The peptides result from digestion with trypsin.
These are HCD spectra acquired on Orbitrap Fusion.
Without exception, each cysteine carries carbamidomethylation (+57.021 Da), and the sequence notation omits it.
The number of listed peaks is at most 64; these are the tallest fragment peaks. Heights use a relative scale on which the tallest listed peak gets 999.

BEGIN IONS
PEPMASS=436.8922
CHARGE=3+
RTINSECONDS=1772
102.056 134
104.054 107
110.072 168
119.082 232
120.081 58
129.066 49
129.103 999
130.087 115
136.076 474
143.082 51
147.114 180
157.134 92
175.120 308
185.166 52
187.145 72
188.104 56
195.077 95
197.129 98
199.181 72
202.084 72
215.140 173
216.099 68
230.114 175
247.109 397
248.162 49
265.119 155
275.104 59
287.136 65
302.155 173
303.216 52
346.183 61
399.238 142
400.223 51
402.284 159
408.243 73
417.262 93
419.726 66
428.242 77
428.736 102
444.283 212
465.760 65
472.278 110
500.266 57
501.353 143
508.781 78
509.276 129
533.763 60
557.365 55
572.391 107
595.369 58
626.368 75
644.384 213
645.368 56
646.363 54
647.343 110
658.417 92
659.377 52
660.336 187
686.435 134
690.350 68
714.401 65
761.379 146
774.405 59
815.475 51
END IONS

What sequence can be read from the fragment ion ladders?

The precursor, m/z 436.8922 with charge state 3+, has neutral mass 1307.655 Da.

y ladder, starting at 19.018 for water plus a proton, read from the C-terminus:
y1 175.120: +156.102 = R
y2 303.216: +128.096 = K
y3 402.284: +99.068 = V
y4 501.353: +99.069 = V
y5 572.391: +71.038 = A
y6 686.435: +114.044 = N
y7 815.475: +129.040 = E
Delta mass, final y ion to intact peptide (MH+): 493.19 = a gap that this step does not resolve

Putting the steps together: [gap 493.19]ENAVVKR. This is not a full sequence.

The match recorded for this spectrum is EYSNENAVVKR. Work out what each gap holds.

EYSN accounts for the 493.19 gap (calc. 493.181).
Its calculated mass is 1307.647 Da, and the precursor gives 1307.655.

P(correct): 0.99
Annotated peaks: {"102.056": "a1", "136.076": "immonium Y", "175.120": "y1", "265.119": "a2", "275.104": "b2-H2O", "303.216": "y2", "399.238": "y7-H2O 2+", "402.284": "y3", "408.243": "y7 2+", "500.266": "y9-NH3 2+", "501.353": "y4", "508.781": "y9 2+", "572.391": "y5", "686.435": "y6", "815.475": "y7"}